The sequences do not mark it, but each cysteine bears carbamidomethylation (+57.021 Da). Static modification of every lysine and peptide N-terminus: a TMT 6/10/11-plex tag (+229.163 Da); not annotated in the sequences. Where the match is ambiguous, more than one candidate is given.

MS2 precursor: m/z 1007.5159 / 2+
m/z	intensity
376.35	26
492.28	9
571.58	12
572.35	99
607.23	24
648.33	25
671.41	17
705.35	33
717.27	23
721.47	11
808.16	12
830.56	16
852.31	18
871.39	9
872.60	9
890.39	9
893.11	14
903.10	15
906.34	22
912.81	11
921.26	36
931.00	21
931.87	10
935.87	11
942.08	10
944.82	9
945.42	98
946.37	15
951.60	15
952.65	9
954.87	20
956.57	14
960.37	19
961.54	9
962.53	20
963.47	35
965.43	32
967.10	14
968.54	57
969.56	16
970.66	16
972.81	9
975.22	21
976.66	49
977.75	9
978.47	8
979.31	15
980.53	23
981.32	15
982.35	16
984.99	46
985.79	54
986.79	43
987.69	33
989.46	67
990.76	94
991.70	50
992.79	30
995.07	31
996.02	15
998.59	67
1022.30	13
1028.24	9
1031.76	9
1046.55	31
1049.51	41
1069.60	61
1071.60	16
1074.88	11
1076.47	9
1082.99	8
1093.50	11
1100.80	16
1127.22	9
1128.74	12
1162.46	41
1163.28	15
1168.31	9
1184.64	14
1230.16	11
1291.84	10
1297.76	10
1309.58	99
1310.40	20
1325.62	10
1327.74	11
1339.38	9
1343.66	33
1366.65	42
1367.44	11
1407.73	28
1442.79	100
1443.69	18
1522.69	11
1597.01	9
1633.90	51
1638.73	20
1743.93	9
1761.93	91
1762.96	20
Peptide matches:
* FDDNSIQLFGPGIQPH | 99%
Elemental formula: C89[13C]4H137N22[15N]O27 | Intensity explained: 29% | Protein match: Afadin (Afdn, Q9QZQ1) | Precursor neutral mass: 2013.017 Da | Stretches of unproven order: F1-D2, P11-I13, P15-H16
Fragment matches: 648.33 (y6), 705.35 (y7), 852.31 (y8), 965.43 (y9), 1093.50 (y10), 1407.73 (y13), 1522.69 (y14), 492.28 (b2), 607.23 (b3), 721.47 (b4), 808.16 (b5), 921.26 (b6), 1049.51 (b7), 1162.46 (b8), 1309.58 (b9), 1366.65 (b10), 1633.90 (b13), 1761.93 (b14), 1743.93 (b14-H2O), 998.59 (prec-H2O++), 1163.28 (b8 M+1), 1310.40 (b9 M+1), 1762.96 (b14 M+1)

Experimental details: The sample originates from Mus musculus. Liver lysed in urea/EPPS, reduced, alkylated, Lys-C/trypsin digested, TMT11plex labelled with pooled reference channel, basic pH reversed-phase fractionation (12 of 24 fractions), nanoLC on Accucore C18, Orbitrap Fusion Lumos SPS-MS3. The sample: material: liver; strain: Collaborative Cross inbred strains (mixed); mixed: 10 Collaborative Cross mice of both sexes plus pooled reference channel. Digestion enzyme: trypsin. For these measurements the instrument was Orbitrap Fusion Lumos and fragmentation was done by CID. Fragment tolerance: 0.5 m/z.